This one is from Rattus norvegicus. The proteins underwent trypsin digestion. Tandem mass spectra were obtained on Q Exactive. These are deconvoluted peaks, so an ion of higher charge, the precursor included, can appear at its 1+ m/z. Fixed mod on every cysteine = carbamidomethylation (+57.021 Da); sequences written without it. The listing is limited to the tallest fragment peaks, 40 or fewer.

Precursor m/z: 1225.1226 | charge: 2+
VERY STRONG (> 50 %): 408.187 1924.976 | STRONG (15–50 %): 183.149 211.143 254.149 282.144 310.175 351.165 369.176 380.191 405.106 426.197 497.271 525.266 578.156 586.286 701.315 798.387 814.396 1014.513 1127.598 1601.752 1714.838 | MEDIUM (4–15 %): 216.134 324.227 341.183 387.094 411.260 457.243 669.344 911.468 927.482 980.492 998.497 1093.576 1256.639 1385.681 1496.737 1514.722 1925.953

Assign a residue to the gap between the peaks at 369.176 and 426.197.
The two peaks differ by 57.021; this matches glycine (G), residue mass 57.021.

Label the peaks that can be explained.
183.15 [PI-CO internal]; 211.14 [PI internal]; 254.15 [a3]; 282.14 [b3]; 310.18 [y2]; 324.23 [PIL internal]; 341.18 [a4]; 351.17 [b4-H2O]; 369.18 [b4]; 408.19 [b5-H2O]; 411.26 [PILS internal]; 426.20 [b5]; 457.24 [y3]; 497.27 [a6]; 525.27 [b6]; 586.29 [y4]; 669.34 [PILSEE internal]; 701.32 [y5]; 814.40 [y6]; 927.48 [y7]; 1014.51 [y8]; 1127.60 [y9]; 1256.64 [y10]; 1385.68 [y11]; 1514.72 [y12]; 1601.75 [y13]; 1714.84 [y14]; 1924.98 [y16]

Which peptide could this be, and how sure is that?
(-17.03)-QGLSGVPILSEEELSLLDEFYK, probability 99%

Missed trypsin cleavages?
No.

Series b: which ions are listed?
b3, b4, b5 and b6.

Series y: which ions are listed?
y2, y3, y4, y5, y6, y7, y8, y9, y10, y11, y12, y13, y14 and y16.

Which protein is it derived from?
Caprin-1 (Caprin1, Q5M9G3), residues 168 to 189 (shared; other genes: 1).